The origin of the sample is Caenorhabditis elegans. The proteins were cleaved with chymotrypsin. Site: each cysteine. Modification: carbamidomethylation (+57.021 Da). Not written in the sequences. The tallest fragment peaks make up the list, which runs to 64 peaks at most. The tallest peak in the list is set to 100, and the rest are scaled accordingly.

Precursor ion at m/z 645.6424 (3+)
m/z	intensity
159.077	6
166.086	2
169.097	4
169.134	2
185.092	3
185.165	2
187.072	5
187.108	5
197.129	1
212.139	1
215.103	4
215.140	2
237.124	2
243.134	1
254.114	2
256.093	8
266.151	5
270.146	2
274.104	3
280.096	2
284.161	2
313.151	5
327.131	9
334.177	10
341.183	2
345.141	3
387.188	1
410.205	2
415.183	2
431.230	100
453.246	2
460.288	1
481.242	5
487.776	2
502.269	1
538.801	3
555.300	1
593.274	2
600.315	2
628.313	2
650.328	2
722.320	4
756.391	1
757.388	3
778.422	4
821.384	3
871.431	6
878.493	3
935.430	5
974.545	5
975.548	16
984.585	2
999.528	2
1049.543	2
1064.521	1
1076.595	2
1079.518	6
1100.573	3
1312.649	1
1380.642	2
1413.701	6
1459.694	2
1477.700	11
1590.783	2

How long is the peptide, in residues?
A total of 18 residues.

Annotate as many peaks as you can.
{"593.274": "y5", "722.320": "y6", "821.384": "y7", "935.430": "y8", "1380.642": "y12", "1477.700": "y13", "1590.783": "y14", "187.072": "b2", "274.104": "b3", "345.141": "b4", "757.388": "y7-CH4SO", "871.431": "y8-CH4SO", "999.528": "y9-CH4SO", "1100.573": "y10-CH4SO", "1413.701": "y13-CH4SO", "1459.694": "y13-H2O", "256.093": "b3-H2O", "327.131": "b4-H2O", "159.077": "a2", "415.183": "int. PSET"}

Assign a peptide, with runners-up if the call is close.
DASALPSETKNVEEAARM(+15.99)
Certainty: very strong

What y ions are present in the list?
y5, y6, y7, y8, y12, y13 and y14.